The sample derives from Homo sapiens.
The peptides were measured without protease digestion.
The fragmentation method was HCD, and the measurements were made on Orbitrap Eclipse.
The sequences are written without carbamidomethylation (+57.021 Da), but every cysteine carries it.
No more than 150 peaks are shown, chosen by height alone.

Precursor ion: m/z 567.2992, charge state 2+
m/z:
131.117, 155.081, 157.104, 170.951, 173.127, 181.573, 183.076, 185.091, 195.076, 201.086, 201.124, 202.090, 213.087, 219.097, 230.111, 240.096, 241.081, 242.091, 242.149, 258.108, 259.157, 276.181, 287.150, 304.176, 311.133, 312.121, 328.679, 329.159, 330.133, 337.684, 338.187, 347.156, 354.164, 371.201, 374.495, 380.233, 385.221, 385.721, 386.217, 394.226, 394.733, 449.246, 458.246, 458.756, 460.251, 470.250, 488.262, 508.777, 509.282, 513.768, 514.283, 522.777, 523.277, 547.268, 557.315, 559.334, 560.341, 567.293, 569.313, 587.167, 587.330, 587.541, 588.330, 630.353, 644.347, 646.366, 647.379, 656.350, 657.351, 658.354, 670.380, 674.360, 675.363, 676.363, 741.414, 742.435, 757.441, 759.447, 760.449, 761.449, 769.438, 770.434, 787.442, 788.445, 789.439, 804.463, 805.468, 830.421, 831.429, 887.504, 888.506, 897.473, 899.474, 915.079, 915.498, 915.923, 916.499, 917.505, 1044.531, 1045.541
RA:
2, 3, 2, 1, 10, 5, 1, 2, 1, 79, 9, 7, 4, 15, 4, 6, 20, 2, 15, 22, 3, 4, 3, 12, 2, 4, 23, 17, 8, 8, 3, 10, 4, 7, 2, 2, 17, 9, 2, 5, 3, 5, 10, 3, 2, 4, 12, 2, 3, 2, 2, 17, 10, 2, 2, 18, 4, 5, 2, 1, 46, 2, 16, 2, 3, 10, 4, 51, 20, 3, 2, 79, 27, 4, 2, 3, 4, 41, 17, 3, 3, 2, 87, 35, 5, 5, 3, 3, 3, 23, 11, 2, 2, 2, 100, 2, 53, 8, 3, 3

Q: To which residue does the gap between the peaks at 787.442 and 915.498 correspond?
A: The distance between the peaks is 128.056, which fits the residue mass of glutamine (Q), 128.059.

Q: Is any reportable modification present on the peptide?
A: Negative.

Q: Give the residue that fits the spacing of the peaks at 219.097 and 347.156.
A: Difference 128.059, in line with glutamine (Q) (residue mass 128.059).

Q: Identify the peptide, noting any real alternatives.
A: RFPSVSLQEA
Estimated confidence: 99%

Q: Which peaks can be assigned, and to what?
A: SL-CO internal (173.127) | PS internal (185.091) | y2-H2O (201.086) | SL internal (201.124) | y2-H2O isotope (202.090) | y2 (219.097) | QE-CO internal (230.111) | QE-H2O internal (240.096) | LQ internal (242.149) | QE internal (258.108) | a2 (276.181) | b2-NH3 (287.150) | b2 (304.176) | b6-H2O^2 (328.679) | y3-NH3 (330.133) | b6^2 (337.684) | b6^2 isotope (338.187) | y3 (347.156) | b7-H2O^2 (385.221) | b7-H2O^2 isotope (385.721) | b7^2 (394.226) | b8-H2O^2 (449.246) | b4-H2O (470.250) | b4 (488.262) | b9-H2O^2 (513.768) | b9^2 (522.777) | b9^2 isotope (523.277) | y5 (547.268) | a5 (559.334) | a5 isotope (560.341) | b5-H2O (569.313) | b5 (587.330) | b5 isotope (588.330) | a6 (646.366) | b6-H2O (656.350) | b6-H2O isotope (657.351) | b6-H2O 2nd isotope (658.354) | b6 (674.360) | b6 isotope (675.363) | b6 2nd isotope (676.363) | a7 (759.447) | a7 isotope (760.449) | a7 2nd isotope (761.449) | b7-H2O (769.438) | b7 (787.442) | b7 isotope (788.445) | y8 (830.421) | y8 isotope (831.429) | a8 (887.504) | a8 isotope (888.506) | b8 (915.498) | b8 isotope (916.499) | b8 2nd isotope (917.505) | b9 (1044.531) | b9 isotope (1045.541)

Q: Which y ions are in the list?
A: y2, y3, y5 and y8.

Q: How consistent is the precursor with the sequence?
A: The m/z calculates to 567.3011, so the error is -3.4 ppm.